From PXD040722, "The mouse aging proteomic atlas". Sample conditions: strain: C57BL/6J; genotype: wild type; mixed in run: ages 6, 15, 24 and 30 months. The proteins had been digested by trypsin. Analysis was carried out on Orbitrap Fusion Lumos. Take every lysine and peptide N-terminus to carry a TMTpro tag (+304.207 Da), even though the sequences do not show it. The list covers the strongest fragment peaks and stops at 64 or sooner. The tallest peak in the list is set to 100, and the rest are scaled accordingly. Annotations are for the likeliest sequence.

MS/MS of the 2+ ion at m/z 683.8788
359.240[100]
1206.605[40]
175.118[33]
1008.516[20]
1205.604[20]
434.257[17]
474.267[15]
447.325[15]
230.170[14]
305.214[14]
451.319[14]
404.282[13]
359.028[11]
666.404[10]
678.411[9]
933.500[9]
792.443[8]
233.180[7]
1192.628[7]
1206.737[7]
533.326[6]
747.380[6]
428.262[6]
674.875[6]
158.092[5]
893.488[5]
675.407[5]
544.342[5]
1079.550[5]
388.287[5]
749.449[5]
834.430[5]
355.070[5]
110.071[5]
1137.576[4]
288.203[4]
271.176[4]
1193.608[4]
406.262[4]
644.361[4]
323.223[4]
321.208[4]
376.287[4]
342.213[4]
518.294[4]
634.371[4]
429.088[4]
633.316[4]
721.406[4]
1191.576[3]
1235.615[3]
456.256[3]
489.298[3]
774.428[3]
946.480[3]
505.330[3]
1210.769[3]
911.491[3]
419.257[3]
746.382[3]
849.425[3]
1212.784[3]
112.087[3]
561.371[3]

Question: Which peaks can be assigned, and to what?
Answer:
ion	m/z
y1+	175.118
y2+	288.203
y3+	359.240
y4+	474.267
y8+	834.430
y9+	933.500
b1+	434.257
b2+	533.326
b3+	634.371
b4+	721.406
b5+	792.443
b6+	893.488
b7+	1008.516
b8+	1079.550
b9+	1192.628
y1-NH3+	158.092
y2-NH3+	271.176
y3-NH3+	342.213
y4-H2O+	456.256
b5-H2O+	774.428
a1+	406.262
a2+	505.330
p-H2O++	674.875
R-NH3 immonium	112.087
whole tag	305.214

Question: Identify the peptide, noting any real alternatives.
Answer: EVTSATN[+0.9840]ALR
Assignment confidence: secure, 99%

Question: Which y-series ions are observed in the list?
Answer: y1, y2, y3, y4, y8 and y9.